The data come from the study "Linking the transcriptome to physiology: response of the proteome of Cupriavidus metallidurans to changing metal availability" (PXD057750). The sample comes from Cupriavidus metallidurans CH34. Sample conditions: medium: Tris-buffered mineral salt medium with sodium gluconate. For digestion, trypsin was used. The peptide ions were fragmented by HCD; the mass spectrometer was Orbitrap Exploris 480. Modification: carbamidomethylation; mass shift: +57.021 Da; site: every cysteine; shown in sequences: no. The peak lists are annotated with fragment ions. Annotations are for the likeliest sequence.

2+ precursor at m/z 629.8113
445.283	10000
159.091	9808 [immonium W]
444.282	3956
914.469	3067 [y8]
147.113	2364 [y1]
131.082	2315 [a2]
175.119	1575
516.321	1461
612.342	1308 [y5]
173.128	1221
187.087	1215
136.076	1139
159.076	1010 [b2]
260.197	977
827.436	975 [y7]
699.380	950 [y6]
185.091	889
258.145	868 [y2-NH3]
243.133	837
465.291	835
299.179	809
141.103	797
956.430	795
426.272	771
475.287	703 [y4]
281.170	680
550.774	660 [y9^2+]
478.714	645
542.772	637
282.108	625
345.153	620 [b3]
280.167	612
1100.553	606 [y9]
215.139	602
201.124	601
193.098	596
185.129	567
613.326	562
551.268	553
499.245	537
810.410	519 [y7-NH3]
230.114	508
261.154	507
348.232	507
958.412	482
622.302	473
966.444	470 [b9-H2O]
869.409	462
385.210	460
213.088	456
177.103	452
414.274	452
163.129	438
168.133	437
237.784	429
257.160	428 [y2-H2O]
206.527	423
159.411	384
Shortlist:
1) SAWSQSHSIQK, 99%
Modified residues: none; Formula: C54H83N17O18; Theoretical neutral mass: 1257.6102 Da; Protein's organism: Cupriavidus metallidurans; Measured neutral mass: 1257.608 Da